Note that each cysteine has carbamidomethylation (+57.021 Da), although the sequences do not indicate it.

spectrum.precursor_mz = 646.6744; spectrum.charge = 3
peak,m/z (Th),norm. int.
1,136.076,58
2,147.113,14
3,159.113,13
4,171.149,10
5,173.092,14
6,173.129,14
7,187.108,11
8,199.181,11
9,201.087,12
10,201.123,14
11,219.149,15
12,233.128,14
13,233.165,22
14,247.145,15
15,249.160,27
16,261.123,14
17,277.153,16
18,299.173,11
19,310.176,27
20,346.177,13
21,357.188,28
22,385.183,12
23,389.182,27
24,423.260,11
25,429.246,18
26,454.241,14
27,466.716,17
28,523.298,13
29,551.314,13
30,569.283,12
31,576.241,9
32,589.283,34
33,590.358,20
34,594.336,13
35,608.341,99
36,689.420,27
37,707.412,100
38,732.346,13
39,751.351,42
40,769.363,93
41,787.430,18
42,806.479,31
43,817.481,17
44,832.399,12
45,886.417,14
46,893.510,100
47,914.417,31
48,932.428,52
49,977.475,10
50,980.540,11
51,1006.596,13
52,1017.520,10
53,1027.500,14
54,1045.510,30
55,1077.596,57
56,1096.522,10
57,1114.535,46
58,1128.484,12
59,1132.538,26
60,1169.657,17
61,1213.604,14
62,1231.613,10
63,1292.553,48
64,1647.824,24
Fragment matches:
mz,ion
147.113,y(1) +K
310.176,y(2) +Y
423.260,y(3) +L
551.314,y(5) +GA
608.341,y(6) +G
707.412,y(7) +V
806.479,y(8) +V
893.510,y(9) +S
1006.596,y(10) +L
1169.657,y(11) +Y
201.087,b(2) +AE
357.188,b(3) +R
454.241,b(4) +P
769.363,b(6) +PW[+31.9898]
385.183,b(6)++
932.428,b(7) +Y
466.716,b(7)++
1045.510,b(8) +L
1132.538,b(9) +S
1231.613,b(10) +V
751.351,b(6)-H2O
914.417,b(7)-H2O
1027.500,b(8)-H2O
1114.535,b(9)-H2O
1213.604,b(10)-H2O
173.092,a(2)
1017.520,a(8)
159.113,SV-CO internal
173.129,LS-CO internal
187.108,SV internal
201.123,LS internal
249.160,YL-CO internal
277.153,YL internal
299.173,GGAL internal
569.283,RPPW[+31.9898] internal
136.076,imm Y
Match: AERPPW[+31.9898]YLSVVGGALYK (75%); alternatively EARPPW[+31.9898]YLSVVGGALYK (10%)

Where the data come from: The analysed material came from Arabidopsis thaliana. Recorded for this sample: strain: Col-0; material: root; treatment: biotin 150 µM, 1 h; extract: streptavidin pull-down of biotinylated proteins. The digestion used trypsin. The mass spectrometer was Q Exactive HF. Note that fragments of known charge are reported as if singly charged.